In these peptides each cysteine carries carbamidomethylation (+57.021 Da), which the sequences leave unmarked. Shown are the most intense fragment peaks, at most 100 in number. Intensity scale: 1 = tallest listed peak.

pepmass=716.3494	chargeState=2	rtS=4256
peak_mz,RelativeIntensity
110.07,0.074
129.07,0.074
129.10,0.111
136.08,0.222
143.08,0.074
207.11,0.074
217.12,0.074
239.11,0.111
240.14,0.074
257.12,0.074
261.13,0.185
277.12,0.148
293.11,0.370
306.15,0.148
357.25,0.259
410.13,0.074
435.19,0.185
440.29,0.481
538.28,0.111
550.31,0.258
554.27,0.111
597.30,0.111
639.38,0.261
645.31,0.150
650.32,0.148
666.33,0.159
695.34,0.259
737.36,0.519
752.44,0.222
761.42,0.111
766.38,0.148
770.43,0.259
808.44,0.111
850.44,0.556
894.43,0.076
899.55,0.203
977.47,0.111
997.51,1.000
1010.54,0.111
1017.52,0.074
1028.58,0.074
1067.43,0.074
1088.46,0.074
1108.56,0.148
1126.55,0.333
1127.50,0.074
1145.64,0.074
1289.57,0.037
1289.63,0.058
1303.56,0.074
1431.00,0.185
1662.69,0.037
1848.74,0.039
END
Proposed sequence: AAYEFLAQT(+79.97)PIK
Assignment confidence: 0.99
Calculated monoisotopic mass: 1430.6847 Da; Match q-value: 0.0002; Neutral mass: 1430.684 Da
Identified fragments: 129.10 is y(1)-H2O, 136.08 is Y immonium, 143.08 is b(2), 277.12 is EF internal, 306.15 is b(3), 357.25 is y(3), 435.19 is b(4), 440.29 is y(4)-H3PO4, 639.38 is y(6)-H3PO4, 645.31 is y(10)²⁺, 666.33 is y(5), 695.34 is b(6), 737.36 is y(6), 766.38 is b(7), 850.44 is y(7), 894.43 is b(8), 899.55 is y(8)-H3PO4, 977.47 is b(9)-H3PO4, 997.51 is y(8), 1028.58 is y(9)-H3PO4, 1108.56 is y(9)-H2O, 1126.55 is y(9), 1289.63 is y(10)

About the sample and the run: Sample details: organism: Hordeum vulgare; strain: Golden Promise; material: embryo; extract: phosphopeptide enrichment (HAMMOC, titania). Proteins were digested with trypsin. The instrument used was TripleTOF 5600.